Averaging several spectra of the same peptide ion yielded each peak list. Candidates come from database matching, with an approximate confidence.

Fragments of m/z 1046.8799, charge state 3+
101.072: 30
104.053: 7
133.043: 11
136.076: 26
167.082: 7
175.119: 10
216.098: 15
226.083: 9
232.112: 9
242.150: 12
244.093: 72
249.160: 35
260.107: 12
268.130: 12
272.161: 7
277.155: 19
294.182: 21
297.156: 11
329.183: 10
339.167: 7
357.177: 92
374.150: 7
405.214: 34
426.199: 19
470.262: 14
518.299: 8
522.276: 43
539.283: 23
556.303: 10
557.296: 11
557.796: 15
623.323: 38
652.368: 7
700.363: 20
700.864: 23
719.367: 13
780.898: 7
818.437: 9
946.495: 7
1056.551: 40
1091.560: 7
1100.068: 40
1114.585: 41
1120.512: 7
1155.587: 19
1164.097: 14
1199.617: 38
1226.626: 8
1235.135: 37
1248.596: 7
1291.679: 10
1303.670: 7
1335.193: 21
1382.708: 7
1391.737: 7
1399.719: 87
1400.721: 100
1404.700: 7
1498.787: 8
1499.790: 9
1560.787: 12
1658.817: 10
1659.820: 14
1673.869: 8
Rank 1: NELLSLAAQSPNQVIGVRPNGLEDTPMFK [secure]
PTMs: none
Monoisotopic mass: 3137.6179 Da
Residues whose order the peaks leave open: N1-E2, P11-V14, G16-V17, P19-D24, P26-M27, F28-K29
Fragment matches: {"357.177": "b3", "244.093": "b2", "522.276": "y4", "1100.068": "y20^2+", "1056.551": "y19^2+", "1199.617": "y22^2+", "623.323": "y5", "1235.135": "y23^2+", "101.072": "Q immonium", "539.283": "b5-H2O", "1335.193": "y25^2+", "294.182": "y2", "277.155": "y2-NH3", "1155.587": "y21-NH3^2+", "216.098": "a2", "1164.097": "y21^2+", "470.262": "b4", "1560.787": "y14", "557.296": "b5", "1291.679": "y24^2+", "329.183": "a3", "226.083": "b2-H2O", "1226.626": "y23-NH3^2+", "1673.869": "y15", "780.898": "y14^2+", "1391.737": "y26^2+", "652.368": "b6-H2O", "104.053": "M immonium", "339.167": "b3-H2O", "1404.700": "y12", "1091.560": "y20-NH3^2+", "1248.596": "y11", "272.161": "int. SLA"}

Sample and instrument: organism=Escherichia coli. Frag. method: HCD.